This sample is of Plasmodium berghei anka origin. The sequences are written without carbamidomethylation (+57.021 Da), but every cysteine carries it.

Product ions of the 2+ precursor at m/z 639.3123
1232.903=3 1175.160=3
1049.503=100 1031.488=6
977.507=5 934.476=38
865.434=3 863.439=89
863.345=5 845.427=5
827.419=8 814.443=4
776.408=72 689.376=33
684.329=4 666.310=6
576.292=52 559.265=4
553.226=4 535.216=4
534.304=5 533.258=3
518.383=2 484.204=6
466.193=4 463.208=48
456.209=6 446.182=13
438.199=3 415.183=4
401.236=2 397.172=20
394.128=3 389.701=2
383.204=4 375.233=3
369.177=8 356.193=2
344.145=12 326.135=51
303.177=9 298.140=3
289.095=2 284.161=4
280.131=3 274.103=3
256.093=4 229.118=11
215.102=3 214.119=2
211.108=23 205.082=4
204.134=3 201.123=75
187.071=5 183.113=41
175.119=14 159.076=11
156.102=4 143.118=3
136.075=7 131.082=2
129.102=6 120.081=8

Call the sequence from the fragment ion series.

From precursor m/z 639.3123 and charge 2+, the neutral mass comes to 1276.610 Da.

y series from the C-terminal end, starting value H2O + H+ (19.018):
y1 175.119: +156.101 = R
y2 303.177: +128.058 = Q
y3 463.208: +160.031 = C(+57.02)
y4 576.292: +113.084 = L/I
y5 689.376: +113.084 = L/I
y6 776.408: +87.032 = S
y7 863.439: +87.031 = S
y8 934.476: +71.037 = A
y9 1049.503: +115.027 = D
MH+ minus the last y ion: 228.11 = a gap that could be D + L/I, or E + V

We read the b series from the N-terminus, starting from a proton (1.007):
b2 229.118: +228.111 = a gap that could be D + L/I, or E + V, or M + P
b3 344.145: +115.027 = D
b4 415.183: +71.038 = A

Partial sequence: <gap 228.111>DASSLLCQR. Any L could be I.

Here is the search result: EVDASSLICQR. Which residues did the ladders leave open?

EV weighs 228.111, for the gap of 228.111.
The peptide's calculated mass is 1276.608 Da.

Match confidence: confident, 99%
Fragment annotation:
175.119	y1
303.177	y2
463.208	y3
576.292	y4
689.376	y5
776.408	y6
863.439	y7
934.476	y8
1049.503	y9
229.118	b2
344.145	b3
415.183	b4
446.182	y3-NH3
559.265	y4-NH3
845.427	y7-H2O
1031.488	y9-H2O
211.108	b2-H2O
326.135	b3-H2O
397.172	b4-H2O
484.204	b5-H2O
201.123	a2
131.082	internal AS-CO
159.076	internal AS
187.071	internal DA
215.102	internal VD
256.093	internal DAS-H2O
274.103	internal DAS
289.095	internal CQ
401.236	internal SSLI